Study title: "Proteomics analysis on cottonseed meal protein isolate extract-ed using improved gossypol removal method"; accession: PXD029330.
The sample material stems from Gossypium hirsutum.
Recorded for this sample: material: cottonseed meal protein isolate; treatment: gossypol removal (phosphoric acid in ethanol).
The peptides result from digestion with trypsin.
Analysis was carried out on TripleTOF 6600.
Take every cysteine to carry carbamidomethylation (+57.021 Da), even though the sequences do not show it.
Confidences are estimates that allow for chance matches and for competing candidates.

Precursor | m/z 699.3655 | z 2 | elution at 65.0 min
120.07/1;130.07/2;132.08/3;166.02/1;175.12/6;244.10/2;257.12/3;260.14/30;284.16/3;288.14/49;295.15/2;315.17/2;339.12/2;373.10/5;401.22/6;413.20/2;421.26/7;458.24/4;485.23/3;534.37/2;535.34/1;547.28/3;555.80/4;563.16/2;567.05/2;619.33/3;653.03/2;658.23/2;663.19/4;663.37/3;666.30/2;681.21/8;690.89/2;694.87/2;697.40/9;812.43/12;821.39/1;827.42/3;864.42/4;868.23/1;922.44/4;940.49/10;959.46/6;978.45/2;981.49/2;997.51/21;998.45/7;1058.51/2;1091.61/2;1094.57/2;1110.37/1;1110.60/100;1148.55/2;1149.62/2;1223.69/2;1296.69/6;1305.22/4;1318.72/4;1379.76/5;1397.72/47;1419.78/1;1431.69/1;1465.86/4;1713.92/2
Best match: TWLGQDYIFVR
Estimated confidence: 99%
Not ruled out: none in contention
PTMs: none
Molecular formula: C67H96N16O17
Calculated mass: 1396.7139 Da
Cleavages seen: 8 of 10
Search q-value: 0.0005
Order not fixed by the main ion series: Y7-I8, F9-V10
Fragment assignments:
y_1: 175.12
y_3: 421.26
y_5: 697.40
y_6: 812.43
y_7: 940.49
y_8: 997.51
y_9: 1110.60
y_9 2+: 555.80
y_10: 1296.69
b_2: 288.14
b_3: 401.22
b_4: 458.24
b_8-H2O: 959.46
a_2: 260.14
p: 1397.72